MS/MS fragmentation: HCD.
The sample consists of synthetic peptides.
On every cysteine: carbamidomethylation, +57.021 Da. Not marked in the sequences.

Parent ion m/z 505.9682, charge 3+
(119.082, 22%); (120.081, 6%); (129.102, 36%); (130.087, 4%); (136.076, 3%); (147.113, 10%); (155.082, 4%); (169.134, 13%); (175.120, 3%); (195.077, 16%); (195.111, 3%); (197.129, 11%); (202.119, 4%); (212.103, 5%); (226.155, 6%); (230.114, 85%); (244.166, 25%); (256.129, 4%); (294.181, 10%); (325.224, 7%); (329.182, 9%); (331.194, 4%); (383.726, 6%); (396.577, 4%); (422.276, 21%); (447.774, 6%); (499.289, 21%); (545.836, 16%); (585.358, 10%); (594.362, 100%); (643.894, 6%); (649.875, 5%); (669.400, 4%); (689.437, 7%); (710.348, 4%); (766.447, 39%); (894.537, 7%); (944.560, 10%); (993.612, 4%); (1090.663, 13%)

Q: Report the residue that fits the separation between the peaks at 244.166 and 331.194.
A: With a residue mass of 87.032, serine (S) matches the gap of 87.028.

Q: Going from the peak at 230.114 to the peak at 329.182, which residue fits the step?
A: The separation is 99.068, consistent with valine (V) at residue mass 99.068.

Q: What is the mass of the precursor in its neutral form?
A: (m/z − 1.00728) × 3 = 1514.883 Da.

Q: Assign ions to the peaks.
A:
  129.102 y1-H2O+
  130.087 y1-NH3+
  147.113 y1+
  155.082 int PG
  169.134 int VP-CO
  197.129 int VP
  202.119 a2+
  212.103 b2-H2O+
  226.155 y2-H2O+
  230.114 b2+
  244.166 y2+
  256.129 int PAS
  294.181 int VPP
  325.224 int PVK
  329.182 b3+
  331.194 y3+
  383.726 y8++
  396.577 y12+++
  422.276 int PPVK
  447.774 y9++
  499.289 y5+
  545.836 y11++
  585.358 y12-H2O++
  594.362 y12++
  643.894 y13++
  669.400 y7+
  766.447 y8+
  894.537 y9+
  993.612 y10+
  1090.663 y11+

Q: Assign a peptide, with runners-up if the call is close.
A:
1. TQVPPVKPGIPASPK (confidence 0.99)